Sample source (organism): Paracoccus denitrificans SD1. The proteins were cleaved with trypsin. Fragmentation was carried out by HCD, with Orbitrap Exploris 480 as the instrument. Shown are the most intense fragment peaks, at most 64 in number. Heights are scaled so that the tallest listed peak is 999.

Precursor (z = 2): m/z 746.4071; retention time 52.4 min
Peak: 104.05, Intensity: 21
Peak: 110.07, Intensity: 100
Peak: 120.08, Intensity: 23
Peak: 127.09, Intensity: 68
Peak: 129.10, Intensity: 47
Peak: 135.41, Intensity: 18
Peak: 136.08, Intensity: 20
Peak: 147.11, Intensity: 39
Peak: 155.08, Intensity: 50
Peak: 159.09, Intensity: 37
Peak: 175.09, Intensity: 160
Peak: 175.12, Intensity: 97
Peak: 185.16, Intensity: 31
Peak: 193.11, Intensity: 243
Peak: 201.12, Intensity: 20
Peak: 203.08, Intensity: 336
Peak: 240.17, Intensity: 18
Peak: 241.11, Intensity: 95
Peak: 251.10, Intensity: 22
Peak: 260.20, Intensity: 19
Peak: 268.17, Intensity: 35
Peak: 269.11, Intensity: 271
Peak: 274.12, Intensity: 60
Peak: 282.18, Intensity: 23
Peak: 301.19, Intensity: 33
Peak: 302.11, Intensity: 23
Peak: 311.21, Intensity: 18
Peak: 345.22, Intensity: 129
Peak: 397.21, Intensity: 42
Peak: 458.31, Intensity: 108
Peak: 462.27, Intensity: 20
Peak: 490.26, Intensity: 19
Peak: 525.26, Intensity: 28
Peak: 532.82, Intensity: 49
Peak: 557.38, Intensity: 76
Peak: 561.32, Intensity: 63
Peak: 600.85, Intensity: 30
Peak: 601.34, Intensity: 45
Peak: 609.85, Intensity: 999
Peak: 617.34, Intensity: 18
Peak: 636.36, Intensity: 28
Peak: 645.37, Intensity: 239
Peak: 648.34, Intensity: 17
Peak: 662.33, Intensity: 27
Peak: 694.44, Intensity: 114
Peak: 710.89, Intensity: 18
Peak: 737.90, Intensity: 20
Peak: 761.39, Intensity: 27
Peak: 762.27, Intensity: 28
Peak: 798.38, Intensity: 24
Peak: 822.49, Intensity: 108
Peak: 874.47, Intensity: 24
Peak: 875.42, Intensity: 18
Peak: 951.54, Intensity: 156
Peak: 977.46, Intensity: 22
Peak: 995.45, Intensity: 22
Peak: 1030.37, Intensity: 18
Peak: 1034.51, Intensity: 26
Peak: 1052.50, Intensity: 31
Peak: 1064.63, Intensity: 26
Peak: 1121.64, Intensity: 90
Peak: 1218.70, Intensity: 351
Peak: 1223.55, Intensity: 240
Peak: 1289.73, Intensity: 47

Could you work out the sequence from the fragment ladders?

Precursor (2+) at m/z 746.4071: neutral mass 1490.800 Da.

y ladder as read from the C-terminus, with water plus a proton (19.018) as the base:
y1 175.12: +156.10 = R
y3 345.22: +170.10 = possibly A + V, or G + L/I (order not shown)
y4 458.31: +113.09 = L/I
y5 557.38: +99.07 = V
y6 694.44: +137.06 = H
y7 822.49: +128.05 = Q
y8 951.54: +129.05 = E
y9 1064.63: +113.09 = L/I
y10 1121.64: +57.01 = G
y11 1218.70: +97.06 = P
y12 1289.73: +71.03 = A
Difference between MH+ and the last y ion: 202.08 = possibly A + M, or C + V, or D + S, or T + T (order not shown)

For the b series, read from the N-terminus and start from a proton (1.007):
b2 203.08: +202.07 = possibly A + M, or C + V, or D + S (order not shown)
b3 274.12: +71.04 = A
b? 798.38: +524.26 = unidentified residues
b? 1034.51: +236.13 = possibly H + V (order not shown)

Putting the steps together: {202.07}APGLEQHVL{170.10}R. This is not a full sequence. Mass does not tell L from I, so L stands for either.

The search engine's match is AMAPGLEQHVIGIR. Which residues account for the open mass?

AM accounts for the 202.07 gap (calc. 202.078).
GI accounts for the 170.10 gap (calc. 170.106).
The peptide's calculated mass is 1490.803 Da.

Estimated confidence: firm
Fragment matches: 104.05 imm. M; 110.07 imm. H; 127.09 int. PG-28; 155.08 int. PG; 175.09 a2; 175.12 y1; 203.08 b2; 268.17 int. PGL; 274.12 b3; 345.22 y3; 397.21 int. PGLE; 458.31 y4; 525.26 int. PGLEQ; 532.82 y9^2; 557.38 y5; 561.32 y10^2; 600.85 y11-18^2; 601.34 y11-17^2; 609.85 y11^2; 636.36 y12-18^2; 645.37 y12^2; 662.33 int. PGLEQH; 694.44 y6; 710.89 y13^2; 737.90 parent-17^2; 798.38 b8; 822.49 y7; 951.54 y8; 1034.51 b10; 1064.63 y9; 1121.64 y10; 1218.70 y11; 1289.73 y12